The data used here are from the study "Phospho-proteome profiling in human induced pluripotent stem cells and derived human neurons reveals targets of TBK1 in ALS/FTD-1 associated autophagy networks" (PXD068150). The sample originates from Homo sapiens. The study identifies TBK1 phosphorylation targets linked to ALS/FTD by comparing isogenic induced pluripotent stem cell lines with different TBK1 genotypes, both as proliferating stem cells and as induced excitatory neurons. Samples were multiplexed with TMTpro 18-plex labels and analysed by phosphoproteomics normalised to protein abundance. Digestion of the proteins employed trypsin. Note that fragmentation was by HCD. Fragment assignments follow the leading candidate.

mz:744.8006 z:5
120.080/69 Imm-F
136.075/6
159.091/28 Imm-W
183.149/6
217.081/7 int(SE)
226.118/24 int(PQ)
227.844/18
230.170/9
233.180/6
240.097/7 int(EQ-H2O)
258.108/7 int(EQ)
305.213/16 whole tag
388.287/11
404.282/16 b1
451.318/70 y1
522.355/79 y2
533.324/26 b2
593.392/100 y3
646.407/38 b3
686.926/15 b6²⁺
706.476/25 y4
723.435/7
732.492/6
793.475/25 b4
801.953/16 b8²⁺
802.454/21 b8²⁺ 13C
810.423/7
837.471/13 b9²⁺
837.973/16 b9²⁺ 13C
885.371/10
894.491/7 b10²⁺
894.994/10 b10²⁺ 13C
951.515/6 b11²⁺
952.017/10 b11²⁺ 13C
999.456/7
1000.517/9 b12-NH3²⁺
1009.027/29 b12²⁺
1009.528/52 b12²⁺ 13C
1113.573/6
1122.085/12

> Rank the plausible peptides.
#1 (+304.21)-VELFFK(+304.21)DDANNDPQWSEEQLIAAK(+304.21) | 0.99

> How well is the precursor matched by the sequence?
Error +0.1 ppm vs. calculated m/z 744.8006.

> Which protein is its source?
Bifunctional phosphoribosylaminoimidazole carboxylase/phosphoribosylaminoimidazole succinocarboxamide synthetase (PAICS, P22234), residues 126 to 149.

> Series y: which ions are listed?
y1, y2, y3 and y4.

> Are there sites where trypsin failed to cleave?
Cleavage was missed after K6, for a total of 1.